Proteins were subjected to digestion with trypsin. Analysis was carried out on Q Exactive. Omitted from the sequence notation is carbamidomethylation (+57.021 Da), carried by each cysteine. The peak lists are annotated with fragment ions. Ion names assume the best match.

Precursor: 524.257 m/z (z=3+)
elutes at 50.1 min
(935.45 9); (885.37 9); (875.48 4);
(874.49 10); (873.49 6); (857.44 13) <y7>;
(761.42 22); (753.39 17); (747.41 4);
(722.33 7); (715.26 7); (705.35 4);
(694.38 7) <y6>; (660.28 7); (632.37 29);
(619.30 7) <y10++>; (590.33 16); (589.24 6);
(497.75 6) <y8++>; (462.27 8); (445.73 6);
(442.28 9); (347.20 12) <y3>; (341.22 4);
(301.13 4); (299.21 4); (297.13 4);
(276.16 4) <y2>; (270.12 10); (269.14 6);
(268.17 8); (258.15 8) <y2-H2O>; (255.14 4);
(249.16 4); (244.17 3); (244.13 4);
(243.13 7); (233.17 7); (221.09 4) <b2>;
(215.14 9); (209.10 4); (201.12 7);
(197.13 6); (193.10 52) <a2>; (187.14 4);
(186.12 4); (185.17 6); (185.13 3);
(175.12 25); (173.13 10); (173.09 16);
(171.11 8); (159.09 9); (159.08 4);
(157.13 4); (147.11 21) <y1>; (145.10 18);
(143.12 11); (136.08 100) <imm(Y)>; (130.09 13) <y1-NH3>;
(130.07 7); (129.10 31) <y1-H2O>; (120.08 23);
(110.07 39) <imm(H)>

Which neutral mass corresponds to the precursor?
1569.749 Da, obtained as 3 × (m/z − 1.00728).

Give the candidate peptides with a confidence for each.
1) GYIDQHYYAIAEK - very strong

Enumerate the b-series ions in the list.
b2.